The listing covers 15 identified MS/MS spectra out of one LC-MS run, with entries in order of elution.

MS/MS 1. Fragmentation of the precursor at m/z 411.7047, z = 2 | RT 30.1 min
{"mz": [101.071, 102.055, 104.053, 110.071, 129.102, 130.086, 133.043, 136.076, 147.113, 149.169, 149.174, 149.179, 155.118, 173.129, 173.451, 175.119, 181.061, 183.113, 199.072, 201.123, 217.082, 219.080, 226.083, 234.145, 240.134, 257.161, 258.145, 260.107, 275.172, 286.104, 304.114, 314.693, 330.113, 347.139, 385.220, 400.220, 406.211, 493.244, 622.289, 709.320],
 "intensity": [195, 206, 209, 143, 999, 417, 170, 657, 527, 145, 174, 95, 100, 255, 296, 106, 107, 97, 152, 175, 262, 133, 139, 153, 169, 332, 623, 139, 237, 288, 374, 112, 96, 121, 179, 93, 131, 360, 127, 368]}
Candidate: LSESMQK
Match confidence: 0.99
Other contenders: none close
PTMs: none | Precursor error: -0.6 ppm | Share of listed intensity explained: 63% | Bonds covered: 6 of 6
Fragment annotation: 129.102: y1-18; 258.145: y2-17; 147.113: y1; 130.086: y1-17; 304.114: int(SES); 709.320: y6; 493.244: y4; 257.161: y2-18; 286.104: int(SES-18); 173.129: a2; 275.172: y2; 104.053: imm(M); 102.055: imm(E); 101.071: imm(Q); 201.123: b2; 406.211: y3; 622.289: y5; 347.139: int(SMQ); 183.113: b2-18

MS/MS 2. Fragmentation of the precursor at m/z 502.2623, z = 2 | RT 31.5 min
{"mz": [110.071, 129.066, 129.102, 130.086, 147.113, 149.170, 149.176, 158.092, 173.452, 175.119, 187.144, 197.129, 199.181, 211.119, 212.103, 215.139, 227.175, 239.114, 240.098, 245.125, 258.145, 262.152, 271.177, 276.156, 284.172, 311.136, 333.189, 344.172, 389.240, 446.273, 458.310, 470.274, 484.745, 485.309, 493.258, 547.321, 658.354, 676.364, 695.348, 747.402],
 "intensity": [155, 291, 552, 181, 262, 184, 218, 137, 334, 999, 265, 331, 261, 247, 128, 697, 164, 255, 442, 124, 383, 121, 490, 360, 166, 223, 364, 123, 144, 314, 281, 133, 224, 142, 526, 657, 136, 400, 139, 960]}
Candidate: QQAETIASR
Match confidence: 0.99
Other contenders: none close
PTMs: none | Precursor error: +0.6 ppm | Share of listed intensity explained: 56% | Bonds covered: 7 of 8
Fragment annotation: 175.119: y1; 747.402: y7; 215.139: int(TI); 547.321: y5; 493.258: prec-18^2; 240.098: b2-17; 676.364: y6; 333.189: y3; 197.129: int(TI-18); 446.273: y4; 187.144: int(TI-28); 239.114: b2-18; 311.136: b3-17; 158.092: y1-17; 658.354: y6-18; 245.125: y2-17; 262.152: y2

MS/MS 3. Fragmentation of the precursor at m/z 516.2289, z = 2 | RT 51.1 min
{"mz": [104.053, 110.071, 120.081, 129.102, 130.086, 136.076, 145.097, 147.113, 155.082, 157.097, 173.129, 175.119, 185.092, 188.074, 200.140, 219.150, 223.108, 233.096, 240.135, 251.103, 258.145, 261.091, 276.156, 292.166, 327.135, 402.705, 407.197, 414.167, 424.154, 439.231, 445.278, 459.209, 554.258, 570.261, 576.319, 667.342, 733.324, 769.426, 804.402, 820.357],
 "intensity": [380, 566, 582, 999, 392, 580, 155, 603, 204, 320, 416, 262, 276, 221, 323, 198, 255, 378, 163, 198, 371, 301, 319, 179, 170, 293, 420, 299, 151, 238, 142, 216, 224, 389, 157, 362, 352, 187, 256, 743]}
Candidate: GGPSYYMEK
Match confidence: 0.99
Other contenders: none close
PTMs: none | Precursor error: +0.3 ppm | Share of listed intensity explained: 47% | Bonds covered: 7 of 8
Fragment annotation: 129.102: y1-18; 820.357: y6; 147.113: y1; 136.076: imm(Y); 407.197: y3; 130.086: y1-17; 570.261: y4; 104.053: imm(M); 258.145: y2-18; 733.324: y5; 276.156: y2; 414.167: int(SYY); 459.209: y7^2; 424.154: int(YME)

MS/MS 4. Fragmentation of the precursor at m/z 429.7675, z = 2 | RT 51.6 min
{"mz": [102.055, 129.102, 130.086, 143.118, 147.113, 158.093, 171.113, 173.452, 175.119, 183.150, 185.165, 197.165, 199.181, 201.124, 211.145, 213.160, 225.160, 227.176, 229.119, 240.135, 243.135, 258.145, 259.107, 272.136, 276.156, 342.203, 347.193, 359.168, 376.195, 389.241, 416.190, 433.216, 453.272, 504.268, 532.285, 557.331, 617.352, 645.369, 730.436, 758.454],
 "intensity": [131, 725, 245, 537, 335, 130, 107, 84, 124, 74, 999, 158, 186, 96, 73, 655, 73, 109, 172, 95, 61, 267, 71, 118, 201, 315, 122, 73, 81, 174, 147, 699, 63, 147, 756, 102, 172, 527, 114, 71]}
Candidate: KLIDLEK
Match confidence: 0.85
Other contenders: KIIDIEK - 0.10
Mass alone cannot separate the I and L versions.
PTMs: none | Precursor error: -2.1 ppm | Share of listed intensity explained: 28% | Bonds covered: 6 of 6
Fragment annotation (first sequence): 129.102: y1-18; 147.113: y1; 258.145: y2-18; 130.086: y1-17; 276.156: y2; 389.241: y3; 617.352: y5; 504.268: y4; 102.055: imm(E); 730.436: y6; 225.160: b2-17; 453.272: b4-17
Further peaks fit a co-eluting peptide: VLIVGSGGR/2 at m/z 429.26, with 175.119: y1; 213.160: b2; 376.195: y4; 433.216: y5; 532.285: y6; 645.369: y7; 758.454: y8

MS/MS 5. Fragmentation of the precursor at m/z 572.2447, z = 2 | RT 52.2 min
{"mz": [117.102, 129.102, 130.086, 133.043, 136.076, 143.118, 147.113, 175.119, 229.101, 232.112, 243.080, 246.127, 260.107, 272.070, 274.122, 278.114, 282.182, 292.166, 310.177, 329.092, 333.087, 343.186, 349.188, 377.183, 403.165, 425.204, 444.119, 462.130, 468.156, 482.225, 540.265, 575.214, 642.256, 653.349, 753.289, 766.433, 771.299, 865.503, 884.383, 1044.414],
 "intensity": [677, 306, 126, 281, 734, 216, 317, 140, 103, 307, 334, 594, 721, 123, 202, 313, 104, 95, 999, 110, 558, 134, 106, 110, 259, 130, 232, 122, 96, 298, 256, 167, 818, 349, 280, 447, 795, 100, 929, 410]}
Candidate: VC(+57.02)LEC(+57.02)GDYK
Match confidence: 0.99
Other contenders: none close
PTMs: carbamidomethylation on C2 and carbamidomethylation on C5 | Precursor error: +1.1 ppm | Share of listed intensity explained: 69% | Bonds covered: 8 of 8
Fragment annotation: 310.177: y2; 884.383: y7; 642.256: y5; 771.299: y6; 136.076: imm(Y); 260.107: b2; 246.127: int(C(+57.02)L-28); 333.087: int(C(+57.02)GD); 1044.414: y8; 147.113: y1; 232.112: a2; 129.102: y1-18; 482.225: y4; 133.043: imm(C(cam)); 753.289: y6-18; 403.165: int(C(+57.02)LE); 274.122: int(C(+57.02)L); 425.204: y3; 130.086: y1-17; 462.130: int(EC(+57.02)GD); 292.166: y2-18

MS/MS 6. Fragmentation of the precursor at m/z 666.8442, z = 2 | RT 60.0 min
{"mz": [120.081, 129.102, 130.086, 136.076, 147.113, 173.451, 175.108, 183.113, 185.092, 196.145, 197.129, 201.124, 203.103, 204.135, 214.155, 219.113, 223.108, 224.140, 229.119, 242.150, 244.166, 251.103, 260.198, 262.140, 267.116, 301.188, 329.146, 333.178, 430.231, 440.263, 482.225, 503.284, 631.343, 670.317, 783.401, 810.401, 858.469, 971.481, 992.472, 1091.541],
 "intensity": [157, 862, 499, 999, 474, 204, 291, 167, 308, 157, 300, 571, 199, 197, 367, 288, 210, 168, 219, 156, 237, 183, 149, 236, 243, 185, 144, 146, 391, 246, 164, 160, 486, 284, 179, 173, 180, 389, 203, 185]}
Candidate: QLVEQNETMLK
Match confidence: 0.90
Other contenders: none close
PTMs: none | Precursor error: -1.2 ppm | Share of listed intensity explained: 27% | Bonds covered: 4 of 10
Fragment annotation: 129.102: y1-18; 130.086: y1-17; 147.113: y1; 214.155: a2; 992.472: y8; 1091.541: y9; 224.140: b2-18; 242.150: b2; 260.198: y2
Further peaks fit a co-eluting peptide: TTTTANIGAGLADK/2 at m/z 667.35, with 203.103: b2; 262.140: y2; 333.178: y3; 503.284: y5; 631.343: y7; 858.469: y9

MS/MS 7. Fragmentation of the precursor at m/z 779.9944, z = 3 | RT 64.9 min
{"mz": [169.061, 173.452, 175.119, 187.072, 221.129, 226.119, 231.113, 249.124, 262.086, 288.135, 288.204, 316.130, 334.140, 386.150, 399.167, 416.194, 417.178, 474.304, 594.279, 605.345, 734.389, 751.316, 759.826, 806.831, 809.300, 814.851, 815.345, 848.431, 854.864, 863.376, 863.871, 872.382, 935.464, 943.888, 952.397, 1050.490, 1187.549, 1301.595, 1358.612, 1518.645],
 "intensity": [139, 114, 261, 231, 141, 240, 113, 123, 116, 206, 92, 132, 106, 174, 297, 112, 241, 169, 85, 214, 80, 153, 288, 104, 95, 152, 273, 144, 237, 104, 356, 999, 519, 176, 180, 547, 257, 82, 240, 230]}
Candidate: EGFTC(+57.02)PQC(+57.02)GNHDSNEMSVIR
Match confidence: 0.99
Other contenders: none close
PTMs: carbamidomethylation on C5 and carbamidomethylation on C8 | Precursor error: +1.8 ppm | Share of listed intensity explained: 86% | Bonds covered: 16 of 19
Fragment annotation: 872.382: y15^2; 1050.490: y9; 935.464: y8; 863.871: y15-17^2; 759.826: y13^2; 815.345: y14-17^2; 175.119: y1; 1187.549: y10; 417.178: b4-18; 226.119: int(PQ); 1358.612: y12; 187.072: b2; 1518.645: y13; 605.345: y5; 952.397: y16^2; 943.888: y16-17^2; 386.150: int(C(+57.02)PQ); 474.304: y4; 751.316: y13-17^2; 814.851: y14-18^2; 848.431: y7; 221.129: int(FT-28); 169.061: b2-18; 316.130: b3-18; 249.124: int(FT); 262.086: int(TC(+57.02)); 231.113: int(FT-18); 334.140: b3; 863.376: y15-18^2; 288.204: y2; 594.279: y10^2; 1301.595: y11; 734.389: y6

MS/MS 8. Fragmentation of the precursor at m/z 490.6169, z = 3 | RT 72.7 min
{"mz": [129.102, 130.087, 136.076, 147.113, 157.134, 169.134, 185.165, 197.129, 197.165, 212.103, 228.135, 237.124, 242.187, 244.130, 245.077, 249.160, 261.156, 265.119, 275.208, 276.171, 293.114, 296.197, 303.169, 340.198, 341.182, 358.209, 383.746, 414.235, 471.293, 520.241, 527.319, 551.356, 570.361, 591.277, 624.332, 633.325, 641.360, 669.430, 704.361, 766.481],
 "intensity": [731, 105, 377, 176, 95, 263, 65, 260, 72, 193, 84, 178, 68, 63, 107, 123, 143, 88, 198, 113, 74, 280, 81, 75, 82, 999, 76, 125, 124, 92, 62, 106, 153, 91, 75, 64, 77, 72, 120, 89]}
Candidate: FKDEIAPVVIPNK
Match confidence: 0.99
Other contenders: none close
PTMs: none | Precursor error: -0.1 ppm | Share of listed intensity explained: 55% | Bonds covered: 10 of 12
Fragment annotation: 358.209: y3; 129.102: y1-18; 296.197: int(PVV); 147.113: y1; 570.361: y5; 261.156: y2; 471.293: y4; 704.361: b6; 276.171: b2; 130.087: y1-17; 520.241: b4; 766.481: y7; 341.182: y3-17; 383.746: y7^2; 340.198: y3-18; 669.430: y6; 633.325: b5; 244.130: y2-17
Further peaks fit a co-eluting peptide: KIGDLNFEYIKK/3 at m/z 489.95, with 242.187: b2; 275.208: y2; 414.235: b4; 527.319: b5; 551.356: y4; 641.360: b6

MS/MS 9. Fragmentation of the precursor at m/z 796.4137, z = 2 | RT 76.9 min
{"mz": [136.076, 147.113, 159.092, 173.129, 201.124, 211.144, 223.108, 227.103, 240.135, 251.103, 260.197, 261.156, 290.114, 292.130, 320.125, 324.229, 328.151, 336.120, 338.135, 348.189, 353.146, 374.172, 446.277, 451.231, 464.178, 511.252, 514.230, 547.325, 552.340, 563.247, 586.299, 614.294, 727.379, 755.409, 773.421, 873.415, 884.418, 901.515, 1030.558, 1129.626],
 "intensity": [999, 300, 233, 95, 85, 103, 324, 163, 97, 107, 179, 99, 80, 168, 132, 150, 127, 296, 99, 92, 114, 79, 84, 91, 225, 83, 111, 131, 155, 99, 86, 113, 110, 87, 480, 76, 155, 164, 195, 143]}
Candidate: ALEHYLIAYEQNK
Match confidence: 0.90
Other contenders: none close
PTMs: none | Precursor error: +5.4 ppm | Share of listed intensity explained: 27% | Bonds covered: 5 of 12
Fragment annotation: 136.076: imm(Y); 147.113: y1; 614.294: b5; 727.379: b6; 261.156: y2; 451.231: b4; 586.299: a5
Further peaks fit a co-eluting peptide: DGYQVEKPETWLK/2 at m/z 796.90, with 260.197: y2; 336.120: b3; 446.277: y3; 464.178: b4; 547.325: y4; 563.247: b5; 773.421: y6; 901.515: y7; 1030.558: y8; 1129.626: y9

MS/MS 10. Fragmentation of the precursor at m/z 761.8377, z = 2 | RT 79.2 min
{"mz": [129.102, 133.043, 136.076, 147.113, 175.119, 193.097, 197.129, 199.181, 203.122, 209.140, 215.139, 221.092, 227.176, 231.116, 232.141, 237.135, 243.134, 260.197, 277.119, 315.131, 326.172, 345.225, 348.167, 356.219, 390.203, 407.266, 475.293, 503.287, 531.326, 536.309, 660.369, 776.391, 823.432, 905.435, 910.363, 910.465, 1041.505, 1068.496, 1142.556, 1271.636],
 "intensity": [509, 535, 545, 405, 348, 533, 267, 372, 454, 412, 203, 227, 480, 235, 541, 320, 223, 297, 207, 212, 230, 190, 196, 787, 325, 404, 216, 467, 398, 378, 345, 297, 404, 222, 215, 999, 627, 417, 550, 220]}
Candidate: GYC(+57.02)TMSYESVIGR
Match confidence: 0.99
Other contenders: none close
PTMs: carbamidomethylation on C3 | Precursor error: +1.1 ppm | Share of listed intensity explained: 41% | Bonds covered: 10 of 12
Fragment annotation: 910.465: y8; 1041.505: y9; 1142.556: y10; 136.076: imm(Y); 232.141: y2; 133.043: imm(C(cam)); 193.097: a2; 823.432: y7; 531.326: y5; 175.119: y1; 660.369: y6; 221.092: b2; 345.225: y3

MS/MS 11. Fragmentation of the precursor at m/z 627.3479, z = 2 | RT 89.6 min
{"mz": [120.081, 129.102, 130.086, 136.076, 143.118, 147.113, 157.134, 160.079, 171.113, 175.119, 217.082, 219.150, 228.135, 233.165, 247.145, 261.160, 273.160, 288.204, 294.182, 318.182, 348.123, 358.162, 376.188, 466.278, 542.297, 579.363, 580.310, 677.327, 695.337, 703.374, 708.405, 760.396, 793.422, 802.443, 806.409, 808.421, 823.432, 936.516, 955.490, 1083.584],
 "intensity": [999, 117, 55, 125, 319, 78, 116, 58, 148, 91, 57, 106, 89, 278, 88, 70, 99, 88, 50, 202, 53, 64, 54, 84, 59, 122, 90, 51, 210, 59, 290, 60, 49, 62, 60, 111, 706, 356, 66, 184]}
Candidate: GLFIDELYRK
Match confidence: 0.99
Other contenders: none close
PTMs: none | Precursor error: -0.3 ppm | Share of listed intensity explained: 73% | Bonds covered: 7 of 9
Fragment annotation: 120.081: imm(F); 823.432: y6; 936.516: y7; 143.118: a2; 708.405: y5; 233.165: int(LF-28); 318.182: b3; 1083.584: y8; 171.113: b2; 136.076: imm(Y); 579.363: y4; 129.102: y1-18; 466.278: y3; 147.113: y1; 261.160: int(LF); 358.162: int(IDE); 806.409: y6-17; 542.297: y8^2; 130.086: y1-17; 376.188: int(FID)

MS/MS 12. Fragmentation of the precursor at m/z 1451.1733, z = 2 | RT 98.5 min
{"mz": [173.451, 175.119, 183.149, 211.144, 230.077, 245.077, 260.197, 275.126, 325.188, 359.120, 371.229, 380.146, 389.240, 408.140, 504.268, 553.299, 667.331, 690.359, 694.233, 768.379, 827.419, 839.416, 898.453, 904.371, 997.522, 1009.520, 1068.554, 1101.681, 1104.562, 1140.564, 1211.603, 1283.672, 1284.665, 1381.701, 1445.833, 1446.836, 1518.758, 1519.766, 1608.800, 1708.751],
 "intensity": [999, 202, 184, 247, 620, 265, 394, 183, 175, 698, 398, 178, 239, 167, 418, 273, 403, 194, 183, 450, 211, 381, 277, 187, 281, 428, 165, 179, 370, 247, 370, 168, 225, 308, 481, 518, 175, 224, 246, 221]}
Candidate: NDEYGDPLINDHHAVAMGLATYDELK
Match confidence: 0.99
Other contenders: none close
PTMs: none | Precursor error: +1.2 ppm | Share of listed intensity explained: 65% | Bonds covered: 15 of 25
Fragment annotation: 359.120: b3; 230.077: b2; 768.379: y6; 1009.520: y9; 504.268: y4; 667.331: y5; 371.229: y3-18; 260.197: y2; 839.416: y7; 1104.562: y20^2; 1211.603: y11; 1381.701: y13; 553.299: int(PLIND); 245.077: int(DE); 1140.564: y10; 211.144: int(PL); 389.240: y3; 1519.766: y14 isotope; 690.359: int(PLINDH); 904.371: b8; 183.149: int(PL-28); 694.233: b6; 275.126: int(HH); 380.146: int(TYD); 1518.758: y14; 408.140: int(DEY)

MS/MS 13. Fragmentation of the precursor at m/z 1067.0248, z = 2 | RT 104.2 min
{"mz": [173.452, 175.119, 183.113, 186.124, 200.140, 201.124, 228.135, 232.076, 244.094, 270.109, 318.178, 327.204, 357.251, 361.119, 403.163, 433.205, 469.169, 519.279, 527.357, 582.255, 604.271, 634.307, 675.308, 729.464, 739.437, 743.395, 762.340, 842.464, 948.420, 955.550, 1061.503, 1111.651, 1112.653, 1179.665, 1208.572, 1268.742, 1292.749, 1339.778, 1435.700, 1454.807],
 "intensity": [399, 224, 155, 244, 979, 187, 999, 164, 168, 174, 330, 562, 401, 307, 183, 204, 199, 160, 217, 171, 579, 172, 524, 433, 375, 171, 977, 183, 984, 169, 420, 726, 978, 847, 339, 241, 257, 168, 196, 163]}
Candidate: NLVQNEGGLFIWSAGNDGNK
Match confidence: 0.99
Other contenders: none close
PTMs: none | Precursor error: +3.0 ppm | Share of listed intensity explained: 47% | Bonds covered: 11 of 19
Fragment annotation: 228.135: b2; 948.420: y9; 200.140: a2; 762.340: y8; 604.271: y6; 327.204: b3; 675.308: y7; 1061.503: y10; 1208.572: y11; 318.178: y3; 433.205: y4; 1435.700: y14; 244.094: int(NE)
Further peaks fit a co-eluting peptide: VEGKTDLVIPELTPDGLPLK/2 at m/z 1067.61, with 357.251: y3; 527.357: y5; 739.437: y7; 743.395: b7; 842.464: b8; 955.550: b9; 1179.665: y11; 1292.749: y12

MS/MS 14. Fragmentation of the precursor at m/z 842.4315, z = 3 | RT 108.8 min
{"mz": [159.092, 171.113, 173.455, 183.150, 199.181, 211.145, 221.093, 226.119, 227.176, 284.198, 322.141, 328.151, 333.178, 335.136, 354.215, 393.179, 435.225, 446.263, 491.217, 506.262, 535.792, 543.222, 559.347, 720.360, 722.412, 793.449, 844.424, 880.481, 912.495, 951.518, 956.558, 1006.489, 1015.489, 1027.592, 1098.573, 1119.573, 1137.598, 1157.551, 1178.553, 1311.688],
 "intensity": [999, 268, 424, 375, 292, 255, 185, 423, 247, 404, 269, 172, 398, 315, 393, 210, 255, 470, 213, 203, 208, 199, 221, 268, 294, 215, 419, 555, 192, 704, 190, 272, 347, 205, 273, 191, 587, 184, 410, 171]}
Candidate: YGNPQKPTEYPLWASAYIIADK
Match confidence: 0.99
Other contenders: none close
PTMs: none | Precursor error: +3.5 ppm | Share of listed intensity explained: 70% | Bonds covered: 12 of 21
Fragment annotation: 159.092: imm(W); 951.518: y9; 1137.598: y10; 880.481: y8; 446.263: y4; 226.119: int(PQ); 1178.553: b10; 333.178: y3; 354.215: int(PQK); 183.150: int(PL-28); 1015.489: b9; 335.136: b3; 722.412: y6; 199.181: int(II-28); 322.141: int(SAY); 211.145: int(PL); 435.225: int(SAYI); 227.176: int(II); 559.347: y5; 793.449: y7; 491.217: int(PTEY); 393.179: int(ASAY); 543.222: b5-17; 221.093: b2; 328.151: int(PTE)

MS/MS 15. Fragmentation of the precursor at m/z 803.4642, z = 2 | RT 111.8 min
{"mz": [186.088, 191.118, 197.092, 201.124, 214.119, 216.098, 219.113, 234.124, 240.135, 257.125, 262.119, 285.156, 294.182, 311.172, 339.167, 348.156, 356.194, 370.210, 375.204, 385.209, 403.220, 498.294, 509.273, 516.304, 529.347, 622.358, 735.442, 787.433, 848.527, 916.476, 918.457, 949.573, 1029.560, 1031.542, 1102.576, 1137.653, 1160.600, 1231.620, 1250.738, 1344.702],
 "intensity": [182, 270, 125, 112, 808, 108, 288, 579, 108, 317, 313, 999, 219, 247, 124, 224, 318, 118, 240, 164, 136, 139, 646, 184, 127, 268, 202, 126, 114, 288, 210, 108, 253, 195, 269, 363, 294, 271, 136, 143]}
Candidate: VNAAISTTLLISQFK
Match confidence: 0.99
Other contenders: none close
PTMs: none | Precursor error: +0.1 ppm | Share of listed intensity explained: 52% | Bonds covered: 10 of 14
Fragment annotation: 285.156: b3; 214.119: b2; 509.273: y4; 1137.653: y10; 356.194: b4; 257.125: int(NAA); 622.358: y5; 294.182: y2; 735.442: y6; 186.088: int(NA); 1250.738: y11; 403.220: int(ISTT); 197.092: b2-17; 339.167: b4-17; 370.210: int(NAAI); 848.527: y7; 201.124: int(IS); 949.573: y8; 216.098: int(SQ)
Further peaks fit a co-eluting peptide: NFLEALDELEREK/2 at m/z 803.41, with 262.119: b2; 375.204: b3; 918.457: y7; 1031.542: y8; 1102.576: y9; 1231.620: y10; 1344.702: y11

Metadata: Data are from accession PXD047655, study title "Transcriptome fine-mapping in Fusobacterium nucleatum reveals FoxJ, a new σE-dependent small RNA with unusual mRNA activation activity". The specimen is from Fusobacterium nucleatum subsp. nucleatum ATCC 23726. Sample details: strain: ATCC 23726; material: cells; genome: NZ_CP028109.1. Proteolysis was carried out with trypsin. Note that the data were acquired on Orbitrap Fusion with HCD fragmentation.